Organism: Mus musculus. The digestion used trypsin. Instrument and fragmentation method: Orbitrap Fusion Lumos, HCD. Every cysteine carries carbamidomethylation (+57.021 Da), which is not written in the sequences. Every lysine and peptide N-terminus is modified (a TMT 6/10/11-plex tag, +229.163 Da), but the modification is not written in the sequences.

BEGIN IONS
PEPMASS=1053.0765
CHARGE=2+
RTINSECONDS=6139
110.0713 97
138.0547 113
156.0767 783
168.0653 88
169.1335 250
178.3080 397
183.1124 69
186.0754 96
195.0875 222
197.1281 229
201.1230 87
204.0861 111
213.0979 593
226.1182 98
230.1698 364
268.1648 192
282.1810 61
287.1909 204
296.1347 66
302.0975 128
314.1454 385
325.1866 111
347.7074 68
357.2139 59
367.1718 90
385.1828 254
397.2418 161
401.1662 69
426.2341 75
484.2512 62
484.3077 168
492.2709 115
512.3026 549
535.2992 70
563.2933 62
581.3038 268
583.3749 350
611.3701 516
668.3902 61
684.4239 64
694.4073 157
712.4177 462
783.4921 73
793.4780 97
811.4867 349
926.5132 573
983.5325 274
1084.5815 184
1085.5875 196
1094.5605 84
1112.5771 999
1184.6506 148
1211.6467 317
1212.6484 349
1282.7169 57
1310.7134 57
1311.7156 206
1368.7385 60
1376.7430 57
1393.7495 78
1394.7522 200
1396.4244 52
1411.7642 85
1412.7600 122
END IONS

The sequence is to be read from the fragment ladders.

Precursor neutral mass is 2104.138 Da (m/z 1053.0765, charge state 2+).

The y series is read from the C-terminus and starts from water plus a proton (19.018):
y1 156.0767: +137.0589 = H
y2 213.0979: +57.0212 = G
y3 314.1454: +101.0475 = T
y4 385.1828: +71.0374 = A
y5 484.2512: +99.0684 = V
y6 581.3038: +97.0526 = P
Mass difference, last y ion to MH+: 1523.84 = a gap that this step does not resolve

b ions in order from the N-terminus, measured from a proton (1.007):
b1 287.1909: +286.1836 = G with the terminal +229.16
b3 512.3026: +225.1117 = a gap consistent with P + Q
b4 611.3701: +99.0675 = V
b5 712.4177: +101.0476 = T
b6 811.4867: +99.0690 = V
b7 926.5132: +115.0265 = D
b8 983.5325: +57.0193 = G
b9 1112.5771: +129.0446 = E
b10 1211.6467: +99.0696 = V
b11 1310.7134: +99.0667 = V
b12 1411.7642: +101.0508 = T

Given the precursor mass, the b ion at 1411.7642 and the y ion at 581.3038 break bonds that are 113.08 apart: L/I

These singly charged ions give only part of the sequence: G{225.1117}VTVDGEVVTLPVATGH. L is written for L/I.

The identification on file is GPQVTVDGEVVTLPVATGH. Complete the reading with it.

225.1117 = PQ (calculated 225.111)
Peptide mass: 2104.137 Da (calculated).

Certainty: confident
Fragment ions: immonium H (110.07); y1 (156.08); int. PV-CO (169.13); int. VT-H2O (183.11); y2-H2O (195.09); int. PV (197.13); int. VT (201.12); y2 (213.10); int. PQ (226.12); cleaved tag (230.17); int. PVA (268.16); b1 (287.19); y3-H2O (296.13); int. DGE (302.10); y3 (314.15); int. PQV (325.19); y4-H2O (367.17); y4 (385.18); int. VDGE (401.17); int. PQVT (426.23); y5 (484.25); a3 (484.31); b3 (512.30); y6-H2O (563.29); y6 (581.30); a4 (583.37); b4 (611.37); a5 (684.42); b5-H2O (694.41); b5 (712.42); a6 (783.49); b6-H2O (793.48); b6 (811.49); b7 (926.51); b8 (983.53); a9 (1084.58); a9 M+1 (1085.59); b9-H2O (1094.56); b9 (1112.58); b10 (1211.65); b10 M+1 (1212.65); a11 (1282.72); b11 (1310.71); b12 (1411.76); b12 M+1 (1412.76)